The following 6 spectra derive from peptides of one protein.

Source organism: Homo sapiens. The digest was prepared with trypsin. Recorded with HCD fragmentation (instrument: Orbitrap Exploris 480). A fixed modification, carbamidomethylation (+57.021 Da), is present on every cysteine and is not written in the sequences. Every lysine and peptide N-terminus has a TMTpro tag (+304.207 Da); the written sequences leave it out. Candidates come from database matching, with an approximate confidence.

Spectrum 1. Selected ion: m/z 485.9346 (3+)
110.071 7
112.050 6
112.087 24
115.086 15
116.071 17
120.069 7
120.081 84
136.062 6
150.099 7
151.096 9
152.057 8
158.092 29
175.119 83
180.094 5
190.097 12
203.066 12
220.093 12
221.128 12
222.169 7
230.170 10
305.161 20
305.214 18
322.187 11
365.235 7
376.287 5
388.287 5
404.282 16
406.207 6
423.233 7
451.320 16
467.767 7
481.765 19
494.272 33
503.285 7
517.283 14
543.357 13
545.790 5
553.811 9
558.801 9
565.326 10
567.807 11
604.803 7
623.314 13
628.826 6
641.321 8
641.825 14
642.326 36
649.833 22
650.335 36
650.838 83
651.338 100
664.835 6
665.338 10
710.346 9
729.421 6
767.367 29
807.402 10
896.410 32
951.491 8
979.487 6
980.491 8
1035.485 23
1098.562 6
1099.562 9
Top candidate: VREGSEATFR [near certain, 99%]
Fragment assignments: y1 175.12, y2 322.19, y3 423.23, y4 494.27, y5 623.31, y6 710.35, y7 767.37, y8 896.41, b1 404.28, b6++ 481.77, b7++ 517.28, b8++ 567.81, y1-NH3 158.09, y2-NH3 305.16, y3-NH3 406.21, y9-NH3 1035.49, b2-NH3 543.36, b4-NH3 729.42, b8-H2O++ 558.80, a1 376.29, R-NH3 immonium 112.09, F immonium 120.08, whole tag 305.21

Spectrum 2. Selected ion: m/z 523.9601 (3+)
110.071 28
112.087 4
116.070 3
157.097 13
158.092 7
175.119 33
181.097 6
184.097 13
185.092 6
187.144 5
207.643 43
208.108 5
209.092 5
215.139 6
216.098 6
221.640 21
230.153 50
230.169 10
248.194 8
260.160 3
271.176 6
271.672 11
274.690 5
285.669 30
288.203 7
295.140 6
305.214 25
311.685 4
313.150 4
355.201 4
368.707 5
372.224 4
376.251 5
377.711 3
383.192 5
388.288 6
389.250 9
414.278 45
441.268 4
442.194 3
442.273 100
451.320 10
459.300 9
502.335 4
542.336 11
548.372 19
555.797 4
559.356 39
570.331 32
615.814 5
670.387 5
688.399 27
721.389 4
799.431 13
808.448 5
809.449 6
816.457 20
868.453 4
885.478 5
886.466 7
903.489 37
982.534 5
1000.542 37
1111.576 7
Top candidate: HQPSQEGLTLR [near certain, 99%]
Fragment assignments: y1 175.12, y2 288.20, y3 389.25, y4 502.34, y5 559.36, y6 688.40, y7 816.46, y8 903.49, y9 1000.54, b1 442.27, b1++ 221.64, b2 570.33, b2++ 285.67, b4++ 377.71, y1-NH3 158.09, y2-NH3 271.18, y3-NH3 372.22, y6-H2O 670.39, y7-NH3 799.43, y8-H2O 885.48, y8-NH3 886.47, y9-H2O 982.53, y10-NH3 1111.58, y10-H2O++ 555.80, b4-H2O++ 368.71, a1 414.28, a2 542.34, int PS-CO 157.10, int PS 185.09, int LT-CO 187.14, int LT 215.14, int SQ 216.10, int QPS-H2O 295.14, int QPS 313.15, int PSQE 442.19, H immonium 110.07, R-NH3 immonium 112.09, whole tag 305.21

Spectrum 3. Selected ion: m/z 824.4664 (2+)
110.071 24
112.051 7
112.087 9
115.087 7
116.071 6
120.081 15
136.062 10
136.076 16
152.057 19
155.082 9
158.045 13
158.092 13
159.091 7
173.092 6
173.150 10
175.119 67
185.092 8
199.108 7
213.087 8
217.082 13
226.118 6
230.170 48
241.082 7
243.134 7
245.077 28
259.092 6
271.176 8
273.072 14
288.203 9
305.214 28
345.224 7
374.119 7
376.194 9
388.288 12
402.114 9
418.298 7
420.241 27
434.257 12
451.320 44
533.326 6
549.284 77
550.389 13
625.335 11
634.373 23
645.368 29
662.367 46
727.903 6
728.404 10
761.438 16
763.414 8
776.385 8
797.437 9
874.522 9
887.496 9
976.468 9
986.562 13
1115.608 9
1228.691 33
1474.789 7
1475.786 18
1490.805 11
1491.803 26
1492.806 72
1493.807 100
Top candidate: DLEVLEGGAATLR [near certain, 99%]
Fragment assignments: y1 175.12, y2 288.20, y7 645.37, y9 887.50, y10 986.56, y11 1115.61, y12 1228.69, b1 420.24, b2 533.33, b3 662.37, b4 761.44, b5 874.52, y1-NH3 158.09, y2-NH3 271.18, a3 634.37, R-NH3 immonium 112.09, whole tag 305.21

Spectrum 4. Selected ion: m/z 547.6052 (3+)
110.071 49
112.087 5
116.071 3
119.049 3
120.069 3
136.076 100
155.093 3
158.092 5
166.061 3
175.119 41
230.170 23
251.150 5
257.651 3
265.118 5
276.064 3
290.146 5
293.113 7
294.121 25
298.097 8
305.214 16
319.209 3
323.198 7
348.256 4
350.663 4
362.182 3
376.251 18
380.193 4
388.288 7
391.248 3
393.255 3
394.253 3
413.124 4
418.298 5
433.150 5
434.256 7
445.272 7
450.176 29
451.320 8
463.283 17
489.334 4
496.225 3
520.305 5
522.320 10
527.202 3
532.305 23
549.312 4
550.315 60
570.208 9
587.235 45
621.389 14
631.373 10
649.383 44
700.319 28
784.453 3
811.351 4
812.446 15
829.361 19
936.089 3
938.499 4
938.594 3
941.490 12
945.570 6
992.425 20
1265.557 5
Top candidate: ASSVYEIHCDR [near certain, 99%]
Fragment assignments: y1 175.12, y2 290.15, y3 450.18, y4 587.24, y4++ 294.12, y5 700.32, y5++ 350.66, y6 829.36, y7 992.43, y10 1265.56, b1 376.25, b2 463.28, b3 550.32, b4 649.38, b5 812.45, b6 941.49, y1-NH3 158.09, y3-NH3 433.15, y4-NH3 570.21, y6-H2O 811.35, b2-H2O 445.27, b3-H2O 532.31, b4-H2O 631.37, a1 348.26, a3 522.32, a4 621.39, a5 784.45, int IH 251.15, int YE-CO 265.12, int CD 276.06, int YE 293.11, int HC 298.10, int EIH-H2O 362.18, int EIH 380.19, int HCD 413.12, H immonium 110.07, R-NH3 immonium 112.09, Y immonium 136.08, whole tag 305.21

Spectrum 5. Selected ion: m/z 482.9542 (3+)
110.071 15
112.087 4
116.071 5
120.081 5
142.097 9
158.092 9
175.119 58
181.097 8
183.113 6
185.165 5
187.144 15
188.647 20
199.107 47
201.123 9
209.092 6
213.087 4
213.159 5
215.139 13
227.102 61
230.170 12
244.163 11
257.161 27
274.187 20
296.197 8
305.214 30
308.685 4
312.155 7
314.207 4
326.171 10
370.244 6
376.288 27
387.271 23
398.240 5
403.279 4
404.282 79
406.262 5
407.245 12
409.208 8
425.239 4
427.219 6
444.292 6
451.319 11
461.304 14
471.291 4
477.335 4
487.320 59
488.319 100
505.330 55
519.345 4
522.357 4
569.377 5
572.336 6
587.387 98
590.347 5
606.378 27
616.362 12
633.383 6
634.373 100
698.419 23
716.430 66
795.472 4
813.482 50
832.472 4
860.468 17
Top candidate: VTEPEVTIVR [near certain, 99%]
Fragment assignments: y1 175.12, y2 274.19, y3 387.27, y4 488.32, y5 587.39, y6 716.43, y7 813.48, y7++ 407.25, b1 404.28, b2 505.33, b3 634.37, b5 860.47, y1-NH3 158.09, y2-NH3 257.16, y3-NH3 370.24, y4-NH3 471.29, y5-H2O 569.38, y6-H2O 698.42, y7-H2O 795.47, y7-H2O++ 398.24, b2-H2O 487.32, b3-H2O 616.36, a1 376.29, a2 477.34, a3 606.38, a5 832.47, int VT-H2O 183.11, int IV-CO 185.17, int TI-CO 187.14, int EP-CO 199.11, int VT 201.12, int EP-H2O 209.09, int IV 213.16, int TI 215.14, int EP 227.10, int VTI-H2O 296.20, int VTI 314.21, int PEV 326.17, int PEVT 427.22, R-NH3 immonium 112.09, whole tag 305.21

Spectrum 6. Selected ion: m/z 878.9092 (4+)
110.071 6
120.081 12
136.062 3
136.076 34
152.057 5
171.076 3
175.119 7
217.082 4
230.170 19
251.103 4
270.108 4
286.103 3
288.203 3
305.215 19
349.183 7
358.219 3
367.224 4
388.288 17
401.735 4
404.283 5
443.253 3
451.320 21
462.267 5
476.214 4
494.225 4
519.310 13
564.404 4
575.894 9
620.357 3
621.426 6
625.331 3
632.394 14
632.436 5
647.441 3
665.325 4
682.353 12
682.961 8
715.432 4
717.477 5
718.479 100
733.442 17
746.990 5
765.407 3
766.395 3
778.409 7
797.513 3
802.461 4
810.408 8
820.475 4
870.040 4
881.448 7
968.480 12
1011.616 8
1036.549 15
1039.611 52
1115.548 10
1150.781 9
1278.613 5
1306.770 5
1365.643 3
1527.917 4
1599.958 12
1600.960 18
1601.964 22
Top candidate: VDLTSTDYDTAADATESSSYFSAQGYLSSR [near certain, 99%]
Fragment assignments: y1 175.12, y3 349.18, y4 462.27, y5 625.33, y6 682.35, y7 810.41, y8 881.45, y9 968.48, y10 1115.55, y11 1278.61, y12 1365.64, b1 404.28, b2 519.31, b3 632.39, b4 733.44, b5 820.48, b7 1036.55, y6-NH3 665.33, b4-H2O 715.43, b5-H2O 802.46, F immonium 120.08, Y immonium 136.08, whole tag 305.22

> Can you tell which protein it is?
Obscurin (OBSCN, Q5VST9).